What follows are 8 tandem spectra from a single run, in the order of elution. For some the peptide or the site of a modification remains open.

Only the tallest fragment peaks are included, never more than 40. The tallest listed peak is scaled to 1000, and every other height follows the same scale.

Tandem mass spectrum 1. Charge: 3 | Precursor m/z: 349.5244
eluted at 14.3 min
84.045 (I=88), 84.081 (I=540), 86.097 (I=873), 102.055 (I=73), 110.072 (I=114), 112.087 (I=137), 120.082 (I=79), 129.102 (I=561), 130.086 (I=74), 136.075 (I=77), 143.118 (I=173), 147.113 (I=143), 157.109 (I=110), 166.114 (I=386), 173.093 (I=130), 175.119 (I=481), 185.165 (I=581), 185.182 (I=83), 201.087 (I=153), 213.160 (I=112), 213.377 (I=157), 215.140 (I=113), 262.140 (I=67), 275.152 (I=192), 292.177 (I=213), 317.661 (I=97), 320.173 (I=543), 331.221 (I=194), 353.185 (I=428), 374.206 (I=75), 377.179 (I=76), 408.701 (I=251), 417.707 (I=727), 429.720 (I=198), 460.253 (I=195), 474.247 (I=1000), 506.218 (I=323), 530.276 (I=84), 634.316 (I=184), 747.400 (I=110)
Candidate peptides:
1. VAELKESDR [80%]
2. VLEGTTDRR [15%]
Fragment matches, taking the likeliest candidate:
84.045 immonium E-H2O
84.081 immonium K-NH3
86.097 immonium L/I
102.055 immonium E
112.087 immonium R-NH3
143.118 a2
157.109 y1-H2O
175.119 y1
317.661 y5^2
374.206 y6^2
377.179 y3
429.720 y7-H2O^2
474.247 y8^2
506.218 y4
634.316 y5
747.400 y6

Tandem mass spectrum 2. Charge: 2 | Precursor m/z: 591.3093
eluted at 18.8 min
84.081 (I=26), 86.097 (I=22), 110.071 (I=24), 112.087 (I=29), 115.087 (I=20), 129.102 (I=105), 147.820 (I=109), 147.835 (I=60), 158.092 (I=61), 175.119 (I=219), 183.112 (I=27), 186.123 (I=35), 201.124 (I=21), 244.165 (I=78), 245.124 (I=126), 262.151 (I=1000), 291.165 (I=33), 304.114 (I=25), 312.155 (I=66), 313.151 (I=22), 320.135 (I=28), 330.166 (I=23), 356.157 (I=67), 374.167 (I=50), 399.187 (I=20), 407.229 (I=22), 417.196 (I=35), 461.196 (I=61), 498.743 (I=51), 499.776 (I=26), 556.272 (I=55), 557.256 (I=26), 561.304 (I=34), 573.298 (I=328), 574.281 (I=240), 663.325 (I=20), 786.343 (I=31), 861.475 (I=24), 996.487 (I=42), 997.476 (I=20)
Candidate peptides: unidentified

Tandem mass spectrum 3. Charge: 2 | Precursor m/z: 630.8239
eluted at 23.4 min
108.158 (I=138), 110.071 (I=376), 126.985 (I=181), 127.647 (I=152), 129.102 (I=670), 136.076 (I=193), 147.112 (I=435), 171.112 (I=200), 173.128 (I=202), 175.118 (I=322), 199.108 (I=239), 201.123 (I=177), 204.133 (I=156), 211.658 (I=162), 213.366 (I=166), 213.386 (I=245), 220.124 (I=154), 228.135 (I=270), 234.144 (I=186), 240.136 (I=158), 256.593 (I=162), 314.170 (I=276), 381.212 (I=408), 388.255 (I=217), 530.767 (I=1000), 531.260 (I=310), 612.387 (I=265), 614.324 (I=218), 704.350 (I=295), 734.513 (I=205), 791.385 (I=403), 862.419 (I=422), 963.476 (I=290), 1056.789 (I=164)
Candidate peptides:
1. LSPTASGGNLSEK [98%]
Residues the ladder does not order: L1-S2, G8-E12
Fragment matches:
129.102 y1-H2O
147.112 y1
171.112 internal PT-CO
173.128 a2
199.108 internal PT
201.123 b2
228.135 internal NL
381.212 b4-H2O
530.767 y11^2
614.324 b7
704.350 y7
791.385 y8
862.419 y9
963.476 y10

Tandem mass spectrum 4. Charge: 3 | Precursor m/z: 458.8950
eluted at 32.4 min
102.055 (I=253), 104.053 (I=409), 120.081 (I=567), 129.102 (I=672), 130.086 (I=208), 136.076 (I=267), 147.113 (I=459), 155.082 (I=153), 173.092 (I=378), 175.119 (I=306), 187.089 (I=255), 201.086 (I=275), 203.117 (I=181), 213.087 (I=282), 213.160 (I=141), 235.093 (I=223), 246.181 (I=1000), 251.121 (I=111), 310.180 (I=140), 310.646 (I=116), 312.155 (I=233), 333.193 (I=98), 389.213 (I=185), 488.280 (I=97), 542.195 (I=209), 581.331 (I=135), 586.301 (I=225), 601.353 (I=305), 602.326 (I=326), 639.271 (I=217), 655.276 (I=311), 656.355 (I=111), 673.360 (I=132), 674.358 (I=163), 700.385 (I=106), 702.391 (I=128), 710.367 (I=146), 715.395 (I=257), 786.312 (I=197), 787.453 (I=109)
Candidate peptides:
1. MKGNSFEASLYK [85%]
2. other [15%]
Residues the ladder does not order: M1-F6, A8-L10
Fragment matches:
102.055 immonium E
104.053 immonium M
120.081 immonium F
129.102 y1-H2O
130.086 y1-NH3
136.076 immonium Y
147.113 y1
310.180 y2
581.331 y5
710.367 y6

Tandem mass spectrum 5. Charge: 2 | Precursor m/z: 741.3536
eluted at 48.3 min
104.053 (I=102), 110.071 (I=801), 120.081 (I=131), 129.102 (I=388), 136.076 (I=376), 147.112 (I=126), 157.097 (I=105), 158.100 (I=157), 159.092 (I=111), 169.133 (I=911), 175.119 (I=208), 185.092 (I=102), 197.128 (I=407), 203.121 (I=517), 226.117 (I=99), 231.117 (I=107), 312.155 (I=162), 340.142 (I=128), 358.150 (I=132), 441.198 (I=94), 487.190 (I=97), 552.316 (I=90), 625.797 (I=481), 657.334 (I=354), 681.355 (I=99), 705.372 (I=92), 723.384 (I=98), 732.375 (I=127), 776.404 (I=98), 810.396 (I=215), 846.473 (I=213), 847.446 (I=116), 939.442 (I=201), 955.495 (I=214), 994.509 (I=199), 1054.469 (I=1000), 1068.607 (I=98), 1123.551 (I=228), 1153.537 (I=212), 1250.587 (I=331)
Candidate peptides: no peptide assigned

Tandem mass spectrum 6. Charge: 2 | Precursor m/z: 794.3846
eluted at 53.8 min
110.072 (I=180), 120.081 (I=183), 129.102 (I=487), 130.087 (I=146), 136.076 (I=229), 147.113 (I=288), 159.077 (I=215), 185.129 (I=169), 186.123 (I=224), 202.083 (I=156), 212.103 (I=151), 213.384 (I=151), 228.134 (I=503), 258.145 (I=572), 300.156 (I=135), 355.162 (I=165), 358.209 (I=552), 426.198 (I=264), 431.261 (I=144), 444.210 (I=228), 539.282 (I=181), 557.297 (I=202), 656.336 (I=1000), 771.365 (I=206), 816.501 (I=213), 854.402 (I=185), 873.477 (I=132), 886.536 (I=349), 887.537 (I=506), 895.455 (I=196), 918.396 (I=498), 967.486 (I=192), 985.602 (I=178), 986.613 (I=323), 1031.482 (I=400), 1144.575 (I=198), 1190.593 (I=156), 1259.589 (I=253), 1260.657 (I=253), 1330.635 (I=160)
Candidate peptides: unassigned

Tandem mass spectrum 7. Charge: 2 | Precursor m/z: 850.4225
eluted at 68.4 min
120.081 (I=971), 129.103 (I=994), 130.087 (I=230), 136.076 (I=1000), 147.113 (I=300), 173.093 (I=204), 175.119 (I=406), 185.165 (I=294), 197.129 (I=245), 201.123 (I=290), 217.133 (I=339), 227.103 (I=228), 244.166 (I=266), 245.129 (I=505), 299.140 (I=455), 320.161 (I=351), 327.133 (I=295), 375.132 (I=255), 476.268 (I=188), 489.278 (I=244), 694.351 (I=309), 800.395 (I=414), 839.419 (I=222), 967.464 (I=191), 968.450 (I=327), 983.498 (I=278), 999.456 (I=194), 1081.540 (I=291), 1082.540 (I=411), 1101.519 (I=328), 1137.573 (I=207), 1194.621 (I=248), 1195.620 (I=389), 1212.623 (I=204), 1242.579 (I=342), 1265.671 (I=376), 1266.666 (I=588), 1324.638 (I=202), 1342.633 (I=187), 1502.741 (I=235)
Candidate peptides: no confident match

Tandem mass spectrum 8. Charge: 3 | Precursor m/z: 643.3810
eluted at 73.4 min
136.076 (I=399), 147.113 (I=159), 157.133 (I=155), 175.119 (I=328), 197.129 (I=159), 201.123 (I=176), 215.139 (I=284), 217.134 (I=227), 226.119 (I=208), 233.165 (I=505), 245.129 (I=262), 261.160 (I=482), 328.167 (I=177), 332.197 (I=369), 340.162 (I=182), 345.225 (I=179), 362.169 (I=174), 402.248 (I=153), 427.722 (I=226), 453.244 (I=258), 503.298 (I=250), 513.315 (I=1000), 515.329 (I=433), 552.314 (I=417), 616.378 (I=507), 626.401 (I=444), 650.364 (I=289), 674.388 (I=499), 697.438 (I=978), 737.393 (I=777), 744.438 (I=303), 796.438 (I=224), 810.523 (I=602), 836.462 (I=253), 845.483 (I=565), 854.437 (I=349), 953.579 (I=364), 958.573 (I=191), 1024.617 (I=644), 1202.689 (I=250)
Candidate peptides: no reliable match

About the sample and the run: The sample originates from Maribacter sp. MAR_2009_72. Sample details: strain: MAR_2009_72 (DSM 29384); material: cells; medium: HaHa_100V with 0.3 g/L casamino acids; treatment: galactose; dose: 2 g/L; time: harvest at OD600 0.25. The proteins underwent trypsin digestion. Fragmentation was carried out by HCD, with Q Exactive HF as the instrument.